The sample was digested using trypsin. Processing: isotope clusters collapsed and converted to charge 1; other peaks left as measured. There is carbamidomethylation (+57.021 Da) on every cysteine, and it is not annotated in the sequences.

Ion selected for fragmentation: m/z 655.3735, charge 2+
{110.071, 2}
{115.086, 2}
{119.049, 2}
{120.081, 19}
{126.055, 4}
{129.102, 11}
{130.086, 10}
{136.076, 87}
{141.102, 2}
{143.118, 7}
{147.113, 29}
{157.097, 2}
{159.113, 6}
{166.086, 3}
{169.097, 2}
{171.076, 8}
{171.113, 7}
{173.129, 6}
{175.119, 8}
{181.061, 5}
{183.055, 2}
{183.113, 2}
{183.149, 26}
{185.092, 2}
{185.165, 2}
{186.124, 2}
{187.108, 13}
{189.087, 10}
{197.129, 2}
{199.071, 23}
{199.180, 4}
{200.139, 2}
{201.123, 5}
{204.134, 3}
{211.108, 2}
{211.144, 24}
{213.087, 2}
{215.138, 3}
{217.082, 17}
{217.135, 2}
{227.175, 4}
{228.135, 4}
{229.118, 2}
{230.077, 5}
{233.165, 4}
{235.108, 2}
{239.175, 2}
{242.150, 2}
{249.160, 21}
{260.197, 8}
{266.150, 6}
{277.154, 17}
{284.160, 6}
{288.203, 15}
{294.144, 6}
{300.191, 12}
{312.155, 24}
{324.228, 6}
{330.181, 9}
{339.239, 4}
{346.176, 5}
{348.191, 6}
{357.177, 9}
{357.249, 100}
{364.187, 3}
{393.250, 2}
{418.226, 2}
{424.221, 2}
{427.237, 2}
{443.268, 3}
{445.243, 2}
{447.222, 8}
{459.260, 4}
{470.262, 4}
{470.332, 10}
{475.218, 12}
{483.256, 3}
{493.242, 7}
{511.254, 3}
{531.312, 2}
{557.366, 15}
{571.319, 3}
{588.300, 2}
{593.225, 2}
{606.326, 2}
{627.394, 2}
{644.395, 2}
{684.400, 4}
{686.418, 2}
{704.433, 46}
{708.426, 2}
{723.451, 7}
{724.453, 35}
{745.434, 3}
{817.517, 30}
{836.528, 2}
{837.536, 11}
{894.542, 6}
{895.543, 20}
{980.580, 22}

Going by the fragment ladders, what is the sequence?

Neutral mass 1308.732 Da (precursor m/z 655.3735, 2+).

y fragments, read from the C-terminus, starting with one water and one proton (19.018):
y1 147.113: +128.095 = K
y2 260.197: +113.084 = L/I
y3 357.249: +97.052 = P
y4 470.332: +113.083 = L/I
y5 557.366: +87.034 = S
y6 704.433: +147.067 = F
y7 817.517: +113.084 = L/I
y8 980.580: +163.063 = Y
Whole peptide (MH+) minus the last y ion: 329.16 = unidentified residues

Reading, N- to C-terminus: (329.16 Da)YLFSLPLK (unresolved stretches are given as masses). Leu and Ile weigh the same, so both are written L.

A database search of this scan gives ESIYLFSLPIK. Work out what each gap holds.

329.16 Da is ESI, whose residues add up to 329.159.
The peptide's calculated mass is 1308.733 Da.

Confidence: 0.99
Peak assignments:
120.081 imm F
129.102 y_1-H2O
130.086 y_1-NH3
136.076 imm Y
147.113 y_1
173.129 int(SI-CO)
183.113 int(SI-H2O)
183.149 int(LP-CO)
189.087 a_2
199.071 b_2-H2O
201.123 int(SI)
211.144 int(LP)
217.082 b_2
235.108 int(FS)
249.160 int(IY-CO)
260.197 y_2
277.154 int(IY)
312.155 b_3-H2O
324.228 int(LPI)
330.181 int(LFS-H2O)
339.239 y_3-H2O
346.176 int(SIY-H2O)
348.191 int(LFS)
357.249 y_3
364.187 int(SIY)
424.221 int(YLF)
445.243 int(FSLP)
470.332 y_4
475.218 b_4-H2O
511.254 int(YLFS)
557.366 y_5
588.300 b_5-H2O
686.418 y_6-H2O
704.433 y_6
817.517 y_7
980.580 y_8